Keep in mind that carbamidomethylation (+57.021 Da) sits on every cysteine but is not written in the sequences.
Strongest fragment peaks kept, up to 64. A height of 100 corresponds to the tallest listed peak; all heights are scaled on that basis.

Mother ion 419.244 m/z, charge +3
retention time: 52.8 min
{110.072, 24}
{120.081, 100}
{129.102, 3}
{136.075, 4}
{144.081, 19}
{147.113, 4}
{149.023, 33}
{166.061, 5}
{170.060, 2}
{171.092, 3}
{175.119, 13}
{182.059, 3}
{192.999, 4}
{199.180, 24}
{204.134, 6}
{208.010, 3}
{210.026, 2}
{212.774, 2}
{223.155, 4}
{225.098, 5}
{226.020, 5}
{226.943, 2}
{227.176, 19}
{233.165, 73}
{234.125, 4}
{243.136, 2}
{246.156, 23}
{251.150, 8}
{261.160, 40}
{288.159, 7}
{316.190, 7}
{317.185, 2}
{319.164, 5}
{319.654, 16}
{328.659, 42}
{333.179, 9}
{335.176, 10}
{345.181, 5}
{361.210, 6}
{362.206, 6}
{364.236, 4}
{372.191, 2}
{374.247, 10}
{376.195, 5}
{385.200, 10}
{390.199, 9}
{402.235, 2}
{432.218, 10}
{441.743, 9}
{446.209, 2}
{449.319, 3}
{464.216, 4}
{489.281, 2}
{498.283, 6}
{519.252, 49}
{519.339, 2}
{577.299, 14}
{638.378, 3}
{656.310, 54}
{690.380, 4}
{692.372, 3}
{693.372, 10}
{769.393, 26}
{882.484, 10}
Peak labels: 110.072 is immonium H | 120.081 is immonium F | 175.119 is y(1) | 199.180 is LL-CO internal | 223.155 is IH-CO internal | 225.098 is HS internal | 227.176 is LL internal | 233.165 is a(2) | 246.156 is y(2) | 251.150 is IH internal | 261.160 is b(2) | 319.654 is y(6)-H2O(2+) | 328.659 is y(6)(2+) | 364.236 is LIH internal | 374.247 is b(3) | 376.195 is y(7)-H2O(2+) | 385.200 is y(7)(2+) | 432.218 is y(4) | 441.743 is y(8)(2+) | 489.281 is y(9)-H2O(2+) | 498.283 is y(9)(2+) | 519.252 is y(5) | 656.310 is y(6) | 769.393 is y(7) | 882.484 is y(8)
Candidates:
- LFLLIHSGEAR (99%)
PTMs: none
Molecular formula: C58H94N16O15
Theoretical neutral mass: 1254.7085 Da
Intensity explained: 72%
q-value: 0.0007
Source protein: Contactin associated protein family member 4 (Cntnap4, A0ABK0L7V6)
Organism: Rattus norvegicus
Neutral mass: 1254.710 Da
Order taken from the database: L1-F2, G8-E9

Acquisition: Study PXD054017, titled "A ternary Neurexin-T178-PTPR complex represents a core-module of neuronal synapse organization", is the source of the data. Species in the dataset: Mus musculus and Rattus norvegicus. Experimental condition: genotype: T178B knockdown (shRNA); treatment: affinity purification with anti-PTPRS; method: Q Exactive HF-X, HCD top25. The proteins underwent trypsin digestion.